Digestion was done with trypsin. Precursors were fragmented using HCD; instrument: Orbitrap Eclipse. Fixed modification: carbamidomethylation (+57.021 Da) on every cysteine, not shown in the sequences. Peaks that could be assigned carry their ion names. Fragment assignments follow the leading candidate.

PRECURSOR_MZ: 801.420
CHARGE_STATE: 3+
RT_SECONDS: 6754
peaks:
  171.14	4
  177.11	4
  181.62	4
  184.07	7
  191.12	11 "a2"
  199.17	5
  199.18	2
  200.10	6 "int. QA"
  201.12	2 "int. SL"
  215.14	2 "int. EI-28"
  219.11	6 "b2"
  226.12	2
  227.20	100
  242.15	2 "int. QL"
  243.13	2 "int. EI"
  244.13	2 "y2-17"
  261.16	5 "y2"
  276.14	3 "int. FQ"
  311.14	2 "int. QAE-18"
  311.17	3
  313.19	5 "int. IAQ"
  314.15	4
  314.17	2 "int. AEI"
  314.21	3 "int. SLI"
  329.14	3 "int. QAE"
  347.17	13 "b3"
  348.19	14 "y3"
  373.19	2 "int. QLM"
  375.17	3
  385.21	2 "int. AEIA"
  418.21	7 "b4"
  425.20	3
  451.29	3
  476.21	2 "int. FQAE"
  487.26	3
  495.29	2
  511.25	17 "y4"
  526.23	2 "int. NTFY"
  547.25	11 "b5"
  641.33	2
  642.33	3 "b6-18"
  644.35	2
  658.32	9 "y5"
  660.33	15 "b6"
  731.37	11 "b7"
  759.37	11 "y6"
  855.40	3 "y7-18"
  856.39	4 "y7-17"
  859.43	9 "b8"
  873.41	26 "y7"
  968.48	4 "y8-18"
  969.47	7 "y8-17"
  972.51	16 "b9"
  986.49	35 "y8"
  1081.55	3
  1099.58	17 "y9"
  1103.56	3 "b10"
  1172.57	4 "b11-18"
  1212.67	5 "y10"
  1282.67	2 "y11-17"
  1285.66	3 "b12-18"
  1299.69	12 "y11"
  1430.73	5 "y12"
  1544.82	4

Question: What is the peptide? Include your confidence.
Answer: AFQAEIAQLMSLIINTFYSNK (high, 99%)

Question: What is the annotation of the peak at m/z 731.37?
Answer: The ion b7 accounts for m/z 731.37: the first 7 residues (AFQAEIA), charge 1+.

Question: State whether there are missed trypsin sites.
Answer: The peptide contains none.

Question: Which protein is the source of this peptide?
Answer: Heat shock protein 83 (Hsp83, P02828), residues 9 to 29.